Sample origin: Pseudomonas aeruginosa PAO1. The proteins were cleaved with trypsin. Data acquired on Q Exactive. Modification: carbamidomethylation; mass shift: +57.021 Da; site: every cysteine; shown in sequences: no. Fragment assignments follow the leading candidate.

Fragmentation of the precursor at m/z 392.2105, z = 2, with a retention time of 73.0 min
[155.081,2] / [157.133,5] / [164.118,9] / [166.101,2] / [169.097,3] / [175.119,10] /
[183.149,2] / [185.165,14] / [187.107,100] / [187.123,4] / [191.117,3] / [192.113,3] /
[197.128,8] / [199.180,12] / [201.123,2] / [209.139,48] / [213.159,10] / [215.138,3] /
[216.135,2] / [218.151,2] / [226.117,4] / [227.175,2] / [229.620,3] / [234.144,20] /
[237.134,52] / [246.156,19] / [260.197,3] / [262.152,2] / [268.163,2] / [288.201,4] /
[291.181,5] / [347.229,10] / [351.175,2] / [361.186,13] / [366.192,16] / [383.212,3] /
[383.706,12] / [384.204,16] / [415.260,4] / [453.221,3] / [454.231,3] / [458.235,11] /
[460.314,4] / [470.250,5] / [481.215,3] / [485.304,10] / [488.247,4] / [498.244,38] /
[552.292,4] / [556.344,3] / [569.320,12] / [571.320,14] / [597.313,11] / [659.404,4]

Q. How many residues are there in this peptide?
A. The peptide has 7 residues.

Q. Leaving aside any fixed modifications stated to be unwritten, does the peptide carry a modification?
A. No modifications to list.

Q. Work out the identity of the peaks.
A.
- 187.107: y2+
- 237.134: b2+
- 384.204: b3+
- 498.244: b4+
- 597.313: b5+
- 169.097: y2-H2O+
- 268.163: y3-H2O+
- 366.192: b3-H2O+
- 481.215: b4-NH3+
- 209.139: a2+
- 470.250: a4+
- 569.320: a5+
- 197.128: internal-VP
- 361.186: internal-VFN
- 458.235: internal-FNVP

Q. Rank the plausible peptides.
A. HVFNVPA
Assignment confidence: 0.90